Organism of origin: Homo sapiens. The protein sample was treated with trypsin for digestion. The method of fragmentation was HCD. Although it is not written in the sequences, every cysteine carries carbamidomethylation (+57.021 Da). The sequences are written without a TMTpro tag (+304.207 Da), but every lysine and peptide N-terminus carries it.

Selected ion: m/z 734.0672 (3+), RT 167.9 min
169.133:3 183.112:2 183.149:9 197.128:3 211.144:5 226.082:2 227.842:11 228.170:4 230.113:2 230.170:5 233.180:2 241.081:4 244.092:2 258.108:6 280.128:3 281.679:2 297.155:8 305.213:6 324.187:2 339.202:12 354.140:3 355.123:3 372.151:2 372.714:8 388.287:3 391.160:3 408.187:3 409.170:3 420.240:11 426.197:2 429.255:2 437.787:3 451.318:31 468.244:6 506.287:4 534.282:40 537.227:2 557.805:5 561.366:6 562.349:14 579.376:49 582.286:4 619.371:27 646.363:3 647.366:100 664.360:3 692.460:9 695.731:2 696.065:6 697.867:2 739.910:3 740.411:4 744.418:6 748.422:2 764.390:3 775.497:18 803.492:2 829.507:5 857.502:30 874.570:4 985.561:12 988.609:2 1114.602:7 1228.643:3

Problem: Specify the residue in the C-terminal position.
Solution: K, that is, lysine.

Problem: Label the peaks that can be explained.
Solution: internal-LP-CO 183.149; internal-LP 211.144; internal-EN-H2O 226.082; internal-QE-CO 230.113; internal-EN 244.092; internal-QE 258.108; y(2)-NH3++ 281.679; cleaved tag 305.213; internal-PLQ 339.202; internal-QEN-H2O 354.140; internal-QEN 372.151; b(1) 420.240; y(5)-H3PO4++ 437.787; y(1) 451.318; internal-PLQE 468.244; a(2) 506.287; b(2) 534.282; y(2)-H2O 561.366; y(2)-NH3 562.349; y(2) 579.376; internal-PLQEN 582.286; a(3) 619.371; b(3) 647.366; y(3) 692.460; b(4) 744.418; y(4)-H3PO4 775.497; a(5) 829.507; b(5) 857.502; y(5)-H3PO4 874.570; b(6) 985.561; y(6)-H3PO4 988.609; b(7) 1114.602; b(8) 1228.643

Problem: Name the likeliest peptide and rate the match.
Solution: {"DNLPLQENVT[+79.9663]IQK": "99%"}